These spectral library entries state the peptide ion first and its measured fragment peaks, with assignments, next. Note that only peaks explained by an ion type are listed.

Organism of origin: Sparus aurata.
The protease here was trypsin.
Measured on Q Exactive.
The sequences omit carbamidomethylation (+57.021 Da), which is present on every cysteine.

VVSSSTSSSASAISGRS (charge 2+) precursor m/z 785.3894
171.15=100 a2,
175.07=11 internal-SS,
187.11=12 internal-VS,
199.14=56 b2,
268.17=13 b3-H2O,
286.18=10 b3,
319.17=16 y3,
355.20=9 b4-H2O,
406.20=59 y4,
519.29=29 y5,
590.33=25 y6,
677.36=36 y7,
748.39=37 y8,
835.43=47 y9,
922.46=66 y10,
1009.49=79 y11,
1110.54=53 y12,
1197.57=28 y13,
1284.60=21 y14,
1371.63=64 y15
Reliability: 99%

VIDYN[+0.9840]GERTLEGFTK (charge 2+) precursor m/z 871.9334
120.08=62 immonium F,
129.10=71 y1-H2O,
130.09=37 y1-NH3,
147.11=66 y1,
185.16=100 a2,
213.16=44 b2,
248.16=59 y2,
328.19=65 b3,
452.25=57 y4,
569.30=90 y10++,
626.81=31 y11++,
708.34=87 y12++,
1137.58=42 y10,
1252.61=44 y11,
1530.71=43 y13
Reliability: 99%